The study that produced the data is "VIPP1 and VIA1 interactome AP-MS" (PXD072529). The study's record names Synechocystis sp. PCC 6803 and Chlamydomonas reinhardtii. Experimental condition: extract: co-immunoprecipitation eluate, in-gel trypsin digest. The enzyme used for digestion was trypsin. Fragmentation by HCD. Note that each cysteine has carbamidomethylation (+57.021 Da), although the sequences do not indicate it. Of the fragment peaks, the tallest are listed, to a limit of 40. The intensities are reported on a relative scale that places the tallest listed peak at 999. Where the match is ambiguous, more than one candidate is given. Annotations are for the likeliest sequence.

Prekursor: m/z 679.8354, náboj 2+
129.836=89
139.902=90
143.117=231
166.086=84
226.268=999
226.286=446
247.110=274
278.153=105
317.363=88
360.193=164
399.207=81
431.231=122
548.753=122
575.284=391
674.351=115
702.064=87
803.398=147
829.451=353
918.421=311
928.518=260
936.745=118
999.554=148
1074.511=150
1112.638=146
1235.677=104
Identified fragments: 278.153 = y2, 575.284 = y5, 674.351 = y6, 803.398 = y7, 918.421 = y8, 1074.511 = y10, 143.117 = a2
Proposed sequence: GLNGVDEVPAEMK (99%)
Chemical formula: C57H95N15O21S | Theoretical neutral mass: 1357.6548 Da | Precursor error: +1.1 ppm | Share of listed intensity explained: 28% | Bonds covered: 6 of 12 | Protein: Eukaryotic translation initiation factor 3 subunit E (CHLRE_12g498100v5, A8JGK5) | Organism: Chlamydomonas reinhardtii | Order not fixed by the main ion series: G1-N3, G4-V5, P9-E11, M12-K13